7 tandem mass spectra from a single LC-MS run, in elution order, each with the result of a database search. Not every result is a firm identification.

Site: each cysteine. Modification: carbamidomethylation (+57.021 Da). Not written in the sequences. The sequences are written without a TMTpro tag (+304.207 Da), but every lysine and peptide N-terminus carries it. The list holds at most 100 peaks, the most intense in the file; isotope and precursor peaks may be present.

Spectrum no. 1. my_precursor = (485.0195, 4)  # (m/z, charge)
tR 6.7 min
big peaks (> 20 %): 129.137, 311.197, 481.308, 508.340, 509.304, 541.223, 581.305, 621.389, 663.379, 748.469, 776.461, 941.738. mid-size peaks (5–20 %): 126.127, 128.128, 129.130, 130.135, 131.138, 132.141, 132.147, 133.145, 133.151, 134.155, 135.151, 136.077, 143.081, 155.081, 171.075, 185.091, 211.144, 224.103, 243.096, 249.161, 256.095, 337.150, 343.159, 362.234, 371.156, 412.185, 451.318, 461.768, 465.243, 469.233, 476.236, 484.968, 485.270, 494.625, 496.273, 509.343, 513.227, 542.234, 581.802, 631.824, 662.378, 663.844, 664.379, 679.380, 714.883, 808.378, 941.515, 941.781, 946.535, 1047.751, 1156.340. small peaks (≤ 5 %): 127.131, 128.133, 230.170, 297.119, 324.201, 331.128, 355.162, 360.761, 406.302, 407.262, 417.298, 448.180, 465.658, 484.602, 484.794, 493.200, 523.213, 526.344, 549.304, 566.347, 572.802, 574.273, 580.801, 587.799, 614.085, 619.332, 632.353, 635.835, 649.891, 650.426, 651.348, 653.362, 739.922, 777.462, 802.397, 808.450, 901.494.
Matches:
1. GFPGLP[+15.9949]GPSGEP[+15.9949]GK [0.75]
Measured neutral mass: 1936.049 Da
Interpreted peaks: tag reporter 126.127, tag reporter 127.131, tag reporter 128.128, tag reporter 128.133, tag reporter 129.130, tag reporter 129.137, tag reporter 130.135, tag reporter 131.138, tag reporter 132.141, tag reporter 132.147, tag reporter 133.145, tag reporter 133.151, tag reporter 134.155, tag reporter 135.151, internal P[+15.9949]G-CO 143.081, internal PG 155.081, internal P[+15.9949]G 171.075, internal PS 185.091, internal EP[+15.9949] 243.096, y3++ 311.197, internal P[+15.9949]GPS 355.162, b1+ 362.234, internal PSGE 371.156, internal P[+15.9949]GPSG 412.185, y1+ 451.318, a2+ 481.308, y7++ 496.273, y2+ 508.340, b2+ 509.304, y2+ M+1 509.343, internal P[+15.9949]GPSGE 541.223, y9-NH3++ 572.802, y9++ 581.305, y9++ M+1 581.802, y3+ 621.389, b4+ 663.379, b4+ M+1 664.379, y12++ 714.883, a5+ 748.469, b5+ 776.461, b5+ M+1 777.462, b7+ 946.535

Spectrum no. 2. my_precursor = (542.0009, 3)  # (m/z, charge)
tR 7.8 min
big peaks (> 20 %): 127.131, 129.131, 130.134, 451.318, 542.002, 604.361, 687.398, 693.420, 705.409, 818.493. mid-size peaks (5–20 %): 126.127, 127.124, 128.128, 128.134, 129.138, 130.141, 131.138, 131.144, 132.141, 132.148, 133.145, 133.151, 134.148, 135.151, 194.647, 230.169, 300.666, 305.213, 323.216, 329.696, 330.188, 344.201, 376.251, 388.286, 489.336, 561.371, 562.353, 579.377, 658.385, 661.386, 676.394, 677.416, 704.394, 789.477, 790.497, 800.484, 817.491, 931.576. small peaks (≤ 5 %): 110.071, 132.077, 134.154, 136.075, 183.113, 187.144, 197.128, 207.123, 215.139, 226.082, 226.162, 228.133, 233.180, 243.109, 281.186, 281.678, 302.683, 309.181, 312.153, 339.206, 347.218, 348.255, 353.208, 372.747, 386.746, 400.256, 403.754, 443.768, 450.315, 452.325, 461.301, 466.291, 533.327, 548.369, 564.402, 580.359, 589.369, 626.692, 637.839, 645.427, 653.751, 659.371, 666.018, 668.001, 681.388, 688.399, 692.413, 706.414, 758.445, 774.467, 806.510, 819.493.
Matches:
1. AIDTIINQK [0.99]
Modifications: only the fixed ones
Mass error: -2.7 ppm
Intensity explained: 80%
Cleavages seen: 8 of 8
From protein: ATP synthase F(1) complex subunit alpha, mitochondrial (ATP5F1A, P25705)
Location: 222-230
Measured neutral mass: 1622.981 Da
Stretches of unproven order: none
Interpreted peaks: tag reporter 126.127, tag reporter 127.124, tag reporter 127.131, tag reporter 128.128, tag reporter 128.134, tag reporter 129.131, tag reporter 129.138, tag reporter 130.134, tag reporter 130.141, tag reporter 131.138, tag reporter 131.144, tag reporter 132.141, tag reporter 132.148, tag reporter 133.145, tag reporter 133.151, tag reporter 134.148, tag reporter 134.154, tag reporter 135.151, internal TI-CO 187.144, internal TI-H2O 197.128, internal TI 215.139, y1++ 226.162, internal IN 228.133, internal NQ 243.109, y2-NH3++ 281.678, tag ion 305.213, y3++ 347.218, a1+ 348.255, b1+ 376.251, y4++ 403.754, y1+ 451.318, y1+ M+1 452.325, b2+ 489.336, prec+++ 542.002, y2-H2O+ 561.371, y2-NH3+ 562.353, y2+ 579.377, b3+ 604.361, y3-NH3+ 676.394, a4+ 677.416, b4-H2O+ 687.398, b4-H2O+ M+1 688.399, y3+ 693.420, b4+ 705.409, b4+ M+1 706.414, y4-NH3+ 789.477, a5+ 790.497, b5-H2O+ 800.484, y4+ 806.510, b5+ 818.493, b5+ M+1 819.493, b6+ 931.576

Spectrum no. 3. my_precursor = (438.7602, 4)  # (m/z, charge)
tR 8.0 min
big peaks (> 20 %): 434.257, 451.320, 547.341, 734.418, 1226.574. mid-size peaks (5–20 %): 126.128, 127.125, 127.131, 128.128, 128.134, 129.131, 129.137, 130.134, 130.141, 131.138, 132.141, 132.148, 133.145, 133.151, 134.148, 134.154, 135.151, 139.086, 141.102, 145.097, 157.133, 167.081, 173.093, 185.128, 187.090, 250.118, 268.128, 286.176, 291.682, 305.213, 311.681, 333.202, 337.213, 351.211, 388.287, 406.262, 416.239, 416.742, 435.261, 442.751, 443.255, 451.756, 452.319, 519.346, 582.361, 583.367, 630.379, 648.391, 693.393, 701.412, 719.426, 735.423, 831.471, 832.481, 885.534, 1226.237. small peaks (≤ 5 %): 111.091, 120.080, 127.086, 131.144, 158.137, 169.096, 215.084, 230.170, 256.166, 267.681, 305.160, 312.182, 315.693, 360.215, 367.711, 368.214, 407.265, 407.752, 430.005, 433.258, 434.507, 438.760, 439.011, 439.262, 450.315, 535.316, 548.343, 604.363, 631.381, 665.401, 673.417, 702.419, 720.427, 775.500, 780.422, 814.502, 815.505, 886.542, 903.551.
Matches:
1. EITALAPST[-18.0106]MK [0.85]
Modifications: dehydration on T9
Mass error: -1.8 ppm
Intensity explained: 80%
Cleavages seen: 8 of 10
Measured neutral mass: 1751.012 Da
Stretches of unproven order: L5-A6, P7-S8
Interpreted peaks: tag reporter 126.128, tag reporter 127.125, tag reporter 127.131, tag reporter 128.128, tag reporter 128.134, tag reporter 129.131, tag reporter 129.137, tag reporter 130.134, tag reporter 130.141, tag reporter 131.138, tag reporter 131.144, tag reporter 132.141, tag reporter 132.148, tag reporter 133.145, tag reporter 133.151, tag reporter 134.148, tag reporter 134.154, tag reporter 135.151, internal AP-CO 141.102, internal TA-CO 145.097, internal AL-CO 157.133, internal AL-CO M+1 158.137, internal AP 169.096, internal TA 173.093, internal AL 185.128, internal T[-18.0106]M-CO 187.090, internal T[-18.0106]M 215.084, internal PST[-18.0106]-H2O 250.118, internal ALA 256.166, internal PST[-18.0106] 268.128, internal ITA 286.176, y2++ 291.682, tag ion 305.213, y3++ 333.202, y4-H2O++ 367.711, y4-H2O++ M+1 368.214, a1+ 406.262, a1+ M+1 407.265, y5-H2O++ 416.239, y5-H2O++ M+1 416.742, b1+ 434.257, prec-NH3++++ 434.507, b1+ M+1 435.261, prec++++ 438.760, prec++++ M+1 439.011, prec++++ M+2 439.262, y1+ 451.320, y6-H2O++ 451.756, y1+ M+1 452.319, a2+ 519.346, b2+ 547.341, b2+ M+1 548.343, y2+ 582.361, y2+ M+1 583.367, b3-H2O+ 630.379, b3-H2O+ M+1 631.381, b3+ 648.391, y3+ 665.401, b4-H2O+ 701.412, b4-H2O+ M+1 702.419, b4+ 719.426, b4+ M+1 720.427, y4-H2O+ 734.418, y4-H2O+ M+1 735.423, b5-H2O+ 814.502, b5-H2O+ M+1 815.505, y5-H2O+ 831.471, y5-H2O+ M+1 832.481, b6-H2O+ 885.534, b6-H2O+ M+1 886.542, b6+ 903.551

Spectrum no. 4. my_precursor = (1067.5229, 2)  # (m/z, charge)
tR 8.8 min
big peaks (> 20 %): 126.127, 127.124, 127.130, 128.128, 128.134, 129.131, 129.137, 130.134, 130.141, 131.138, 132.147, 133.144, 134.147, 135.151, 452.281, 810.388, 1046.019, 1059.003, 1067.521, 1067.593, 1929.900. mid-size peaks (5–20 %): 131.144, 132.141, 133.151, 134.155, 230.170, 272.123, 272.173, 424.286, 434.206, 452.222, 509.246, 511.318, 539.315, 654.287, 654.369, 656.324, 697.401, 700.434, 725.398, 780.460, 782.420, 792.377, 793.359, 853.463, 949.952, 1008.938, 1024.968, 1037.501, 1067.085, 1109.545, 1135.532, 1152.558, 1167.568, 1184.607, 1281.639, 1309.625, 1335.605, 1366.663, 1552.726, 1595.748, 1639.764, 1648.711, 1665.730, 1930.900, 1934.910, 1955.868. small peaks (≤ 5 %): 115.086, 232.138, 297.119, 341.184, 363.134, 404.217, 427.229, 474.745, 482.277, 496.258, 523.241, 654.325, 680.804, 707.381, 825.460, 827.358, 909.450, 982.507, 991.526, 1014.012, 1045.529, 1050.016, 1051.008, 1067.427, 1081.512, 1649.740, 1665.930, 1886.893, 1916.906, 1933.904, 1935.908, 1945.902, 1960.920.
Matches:
1. FSWGAEGQ[+0.9840]RPGFGYGGR [0.90]
Modifications: deamidation on Q8
Mass error: -1.9 ppm
Intensity explained: 69%
Cleavages seen: 11 of 16
From protein: Myelin basic protein (MBP, P02686)
Location: 248-264
Measured neutral mass: 2133.031 Da
Stretches of unproven order: G7-R9, P10-G11, Y14-G15, G16-R17
Interpreted peaks: tag reporter 126.127, tag reporter 127.124, tag reporter 127.130, tag reporter 128.128, tag reporter 128.134, tag reporter 129.131, tag reporter 129.137, tag reporter 130.134, tag reporter 130.141, tag reporter 131.138, tag reporter 131.144, tag reporter 132.141, tag reporter 132.147, tag reporter 133.144, tag reporter 133.151, tag reporter 134.147, tag reporter 134.155, tag reporter 135.151, y2+ 232.138, a1+ 424.286, y4+ 452.222, b1+ 452.281, y5+ 509.246, a2+ 511.318, b2+ 539.315, b9-NH3++ 654.325, y6+ 656.324, a3+ 697.401, b3-H2O+ 707.381, b3+ 725.398, b4+ 782.420, y8-NH3+ 793.359, y8+ 810.388, a5+ 825.460, b5+ 853.463, b6+ 982.507, prec-NH3++ 1059.003, prec++ 1067.521, y11-NH3+ 1135.532, y11+ 1152.558, y13-NH3+ 1335.605, y15+ 1595.748, y16-NH3+ 1665.730

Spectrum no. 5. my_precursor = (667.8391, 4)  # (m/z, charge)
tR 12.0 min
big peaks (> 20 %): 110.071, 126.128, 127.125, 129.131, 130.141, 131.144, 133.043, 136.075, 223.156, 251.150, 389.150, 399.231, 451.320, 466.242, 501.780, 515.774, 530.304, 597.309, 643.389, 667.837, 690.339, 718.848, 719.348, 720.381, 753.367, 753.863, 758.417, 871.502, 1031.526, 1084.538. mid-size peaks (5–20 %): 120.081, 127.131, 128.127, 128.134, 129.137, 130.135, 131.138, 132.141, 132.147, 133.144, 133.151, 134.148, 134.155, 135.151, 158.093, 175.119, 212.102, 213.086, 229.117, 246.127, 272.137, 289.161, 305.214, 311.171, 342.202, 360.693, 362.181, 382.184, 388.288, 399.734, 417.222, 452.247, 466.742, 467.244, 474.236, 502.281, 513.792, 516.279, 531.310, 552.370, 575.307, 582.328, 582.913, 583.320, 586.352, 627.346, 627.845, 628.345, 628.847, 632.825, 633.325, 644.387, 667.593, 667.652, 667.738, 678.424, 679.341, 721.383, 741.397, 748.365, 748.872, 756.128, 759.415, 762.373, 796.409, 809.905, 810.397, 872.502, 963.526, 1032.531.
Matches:
1. MFHPNVYADGSICLDILQNR at M+1 [0.99]
Modifications: only the fixed ones
Intensity explained: 73%
Cleavages seen: 17 of 19
Measured neutral mass: 2667.327 Da (M+1 peak)
Stretches of unproven order: M1-F2, P4-N5
Interpreted peaks: immonium H 110.071, immonium F 120.081, tag reporter 126.128, tag reporter 127.125, tag reporter 127.131, tag reporter 128.127, tag reporter 128.134, tag reporter 129.131, tag reporter 129.137, tag reporter 130.135, tag reporter 130.141, tag reporter 131.138, tag reporter 131.144, tag reporter 132.141, tag reporter 132.147, immonium C(cam) 133.043, tag reporter 133.144, tag reporter 133.151, tag reporter 134.148, tag reporter 134.155, tag reporter 135.151, immonium Y 136.075, y1-NH3+ 158.093, y1+ 175.119, internal PN 212.102, internal LD 229.117, y2-NH3+ 272.137, y2+ 289.161, tag ion 305.214, internal PNV 311.171, internal LDI 342.202, b3++ 360.693, internal FHP 382.184, internal CLD 389.150, y3+ 417.222, b5++ 466.242, b5++ M+1 466.742, b5++ M+2 467.244, internal PNVY 474.236, b6++ 515.774, b6++ M+1 516.279, y4+ 530.304, y4+ M+1 531.310, b2+ 583.320, b7++ 597.309, b8++ 632.825, b8++ M+1 633.325, y5+ 643.389, y5+ M+1 644.387, prec++++ 667.593, b9++ 690.339, b10++ 718.848, b10++ M+1 719.348, b3+ 720.381, b3+ M+1 721.383, y6-NH3+ 741.397, b11-H2O++ 753.367, b11-H2O++ M+1 753.863, y6+ 758.417, y6+ M+1 759.415, b11++ 762.373, b12-H2O++ 809.905, b12-NH3++ 810.397, y7+ 871.502, y7+ M+1 872.502, y8+ 1031.526, y8+ M+1 1032.531

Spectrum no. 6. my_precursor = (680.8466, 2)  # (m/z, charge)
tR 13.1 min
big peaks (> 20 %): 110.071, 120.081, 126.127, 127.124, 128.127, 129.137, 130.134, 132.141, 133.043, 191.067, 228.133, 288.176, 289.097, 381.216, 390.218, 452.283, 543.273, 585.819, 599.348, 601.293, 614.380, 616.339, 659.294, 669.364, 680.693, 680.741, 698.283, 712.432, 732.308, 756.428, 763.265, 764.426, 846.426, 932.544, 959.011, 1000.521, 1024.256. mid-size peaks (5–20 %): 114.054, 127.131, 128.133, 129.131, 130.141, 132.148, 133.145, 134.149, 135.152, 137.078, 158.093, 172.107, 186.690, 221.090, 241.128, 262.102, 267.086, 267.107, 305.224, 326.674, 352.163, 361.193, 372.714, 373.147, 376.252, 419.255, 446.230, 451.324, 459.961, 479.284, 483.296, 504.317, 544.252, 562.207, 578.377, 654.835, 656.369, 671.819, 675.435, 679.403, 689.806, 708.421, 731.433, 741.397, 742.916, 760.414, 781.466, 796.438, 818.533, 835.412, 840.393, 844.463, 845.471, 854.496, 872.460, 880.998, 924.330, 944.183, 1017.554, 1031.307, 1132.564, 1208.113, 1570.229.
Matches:
1. FFLCQVAGD [0.99]
Modifications: only the fixed ones
Mass error: -2.3 ppm
Intensity explained: 33%
Cleavages seen: 7 of 8
From protein: Neural cell adhesion molecule 1 (NCAM1, P13591)
Location: 38-46
Measured neutral mass: 1359.679 Da
Stretches of unproven order: G8-D9
Interpreted peaks: immonium F 120.081, tag reporter 126.127, tag reporter 127.124, tag reporter 127.131, tag reporter 128.127, tag reporter 128.133, tag reporter 129.131, tag reporter 129.137, tag reporter 130.134, tag reporter 130.141, tag reporter 132.141, tag reporter 132.148, immonium C(cam) 133.043, tag reporter 133.145, tag reporter 134.149, tag reporter 135.152, y2+ 191.067, y3+ 262.102, b1+ 452.283, b2+ 599.348, b3+ 712.432, a4+ 844.463, a4+ M+1 845.471, b4+ 872.460, b5+ 1000.521

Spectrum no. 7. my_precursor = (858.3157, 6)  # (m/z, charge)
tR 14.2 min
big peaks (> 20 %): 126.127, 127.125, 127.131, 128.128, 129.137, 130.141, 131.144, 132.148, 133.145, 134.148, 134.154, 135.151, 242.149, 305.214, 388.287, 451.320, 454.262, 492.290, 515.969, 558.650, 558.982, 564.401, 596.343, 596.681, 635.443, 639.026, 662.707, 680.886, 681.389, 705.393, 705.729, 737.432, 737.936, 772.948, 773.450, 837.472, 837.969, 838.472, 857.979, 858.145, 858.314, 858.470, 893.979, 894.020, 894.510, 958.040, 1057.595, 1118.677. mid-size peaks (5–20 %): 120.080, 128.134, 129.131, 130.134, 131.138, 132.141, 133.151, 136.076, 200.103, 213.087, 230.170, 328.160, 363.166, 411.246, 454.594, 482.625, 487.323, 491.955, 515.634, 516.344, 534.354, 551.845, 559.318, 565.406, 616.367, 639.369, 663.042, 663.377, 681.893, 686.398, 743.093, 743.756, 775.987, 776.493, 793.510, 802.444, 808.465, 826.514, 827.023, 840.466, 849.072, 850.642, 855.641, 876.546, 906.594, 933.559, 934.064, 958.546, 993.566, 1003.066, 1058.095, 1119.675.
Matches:
1. KVHEEEIAELQAQIQYAQISVEMDVTKPDLSAALK at M+3 [0.98]
Modifications: only the fixed ones
Intensity explained: 75%
Cleavages seen: 21 of 34
From protein: Neurofilament light polypeptide (NEFL, P07196)
Location: 225-259
Measured neutral mass: 5143.851 Da (M+3 peak)
Stretches of unproven order: K1-H3, Q15-M23, D24-V25, P28-D29, S31-A32
Interpreted peaks: tag reporter 126.127, tag reporter 127.125, tag reporter 127.131, tag reporter 128.128, tag reporter 128.134, tag reporter 129.131, tag reporter 129.137, tag reporter 130.134, tag reporter 130.141, tag reporter 131.138, tag reporter 131.144, tag reporter 132.141, tag reporter 132.148, tag reporter 133.145, tag reporter 133.151, tag reporter 134.148, tag reporter 134.154, tag reporter 135.151, immonium Y 136.076, internal QA 200.103, internal PD 213.087, internal LQ 242.149, tag ion 305.214, internal QAQ 328.160, internal QYA 363.166, b5+++ 411.246, y1+ 451.320, b6+++ 454.262, b6+++ M+1 454.594, b3++ 487.323, b7+++ 491.955, b7+++ M+1 492.290, b8+++ 515.634, b8+++ M+1 515.969, internal TK-H2O 516.344, internal TK 534.354, b4++ 551.845, b9+++ 558.650, b9+++ M+1 558.982, b9+++ M+2 559.318, y2+ 564.401, y2+ M+1 565.406, b10+++ 596.343, b10+++ M+1 596.681, b5++ 616.367, y3+ 635.443, b11+++ 639.026, b12+++ 662.707, b12+++ M+1 663.042, b12+++ M+2 663.377, b6++ 680.886, b6++ M+1 681.389, b6++ M+2 681.893, b13+++ 705.393, b13+++ M+1 705.729, b7++ 737.432, b7++ M+1 737.936, b14+++ 743.093, b8++ 772.948, b8++ M+1 773.450, y9++ 775.987, y5-NH3+ 776.493, y5+ 793.510, y10++ 826.514, y10++ M+1 827.023, b9++ 837.472, b9++ M+1 837.969, b9++ M+2 838.472, b10++ 894.020, y6+ 906.594, y12++ 933.559, y12++ M+1 934.064, b11++ 958.040, b11++ M+1 958.546, b12++ 993.566, b13++ 1057.595, b13++ M+1 1058.095, y8+ 1118.677, y8+ M+1 1119.675

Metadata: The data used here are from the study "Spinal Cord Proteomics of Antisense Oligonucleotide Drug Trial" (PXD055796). The sample originates from Homo sapiens. Conditions of this sample: run type: fraction series; material: spinal cord tissue; extract: high-pH reversed-phase peptide fraction; fraction: 06. The proteins underwent trypsin digestion. The spectra come from Orbitrap Astral, and fragmentation was by HCD.